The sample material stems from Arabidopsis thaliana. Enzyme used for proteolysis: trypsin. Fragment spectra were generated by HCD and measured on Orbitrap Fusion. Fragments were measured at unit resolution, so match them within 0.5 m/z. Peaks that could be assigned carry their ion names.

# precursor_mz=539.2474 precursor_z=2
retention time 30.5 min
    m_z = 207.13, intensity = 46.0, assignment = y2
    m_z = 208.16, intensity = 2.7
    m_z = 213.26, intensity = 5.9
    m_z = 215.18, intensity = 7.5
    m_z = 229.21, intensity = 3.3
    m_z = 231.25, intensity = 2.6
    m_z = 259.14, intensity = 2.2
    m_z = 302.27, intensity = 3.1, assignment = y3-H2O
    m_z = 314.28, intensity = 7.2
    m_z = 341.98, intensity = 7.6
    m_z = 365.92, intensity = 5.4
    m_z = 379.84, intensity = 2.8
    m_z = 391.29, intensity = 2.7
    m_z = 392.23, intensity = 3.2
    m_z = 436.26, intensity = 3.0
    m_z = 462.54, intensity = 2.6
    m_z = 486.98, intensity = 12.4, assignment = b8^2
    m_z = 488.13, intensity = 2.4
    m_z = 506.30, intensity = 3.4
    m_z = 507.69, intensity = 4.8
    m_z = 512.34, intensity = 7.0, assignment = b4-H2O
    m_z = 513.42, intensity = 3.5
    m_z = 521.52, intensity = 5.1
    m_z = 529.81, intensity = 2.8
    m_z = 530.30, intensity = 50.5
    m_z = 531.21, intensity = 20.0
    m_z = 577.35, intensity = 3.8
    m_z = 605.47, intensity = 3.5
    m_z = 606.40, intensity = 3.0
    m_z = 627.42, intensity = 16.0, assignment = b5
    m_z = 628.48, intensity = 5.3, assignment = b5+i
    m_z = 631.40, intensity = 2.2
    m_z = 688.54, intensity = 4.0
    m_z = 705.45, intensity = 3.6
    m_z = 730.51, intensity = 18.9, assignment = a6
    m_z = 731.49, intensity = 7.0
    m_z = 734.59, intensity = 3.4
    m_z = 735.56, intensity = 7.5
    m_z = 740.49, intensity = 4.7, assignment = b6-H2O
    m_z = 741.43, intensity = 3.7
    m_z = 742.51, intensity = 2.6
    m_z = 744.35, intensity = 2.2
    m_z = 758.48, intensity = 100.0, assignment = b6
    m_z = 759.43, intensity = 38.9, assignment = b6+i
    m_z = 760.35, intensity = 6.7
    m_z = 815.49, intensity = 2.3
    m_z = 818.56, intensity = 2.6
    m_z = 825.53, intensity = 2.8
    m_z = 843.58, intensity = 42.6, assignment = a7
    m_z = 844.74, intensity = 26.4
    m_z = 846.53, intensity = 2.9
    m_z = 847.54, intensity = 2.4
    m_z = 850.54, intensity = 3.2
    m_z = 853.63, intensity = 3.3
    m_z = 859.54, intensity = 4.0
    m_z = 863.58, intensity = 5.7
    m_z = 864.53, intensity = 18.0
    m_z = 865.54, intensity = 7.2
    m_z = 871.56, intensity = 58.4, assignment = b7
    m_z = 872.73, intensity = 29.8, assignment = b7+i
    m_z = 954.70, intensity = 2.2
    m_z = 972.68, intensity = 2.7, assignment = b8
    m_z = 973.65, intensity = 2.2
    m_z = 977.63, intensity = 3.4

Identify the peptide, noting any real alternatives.
1. EREDPMITS (very likely, 95%)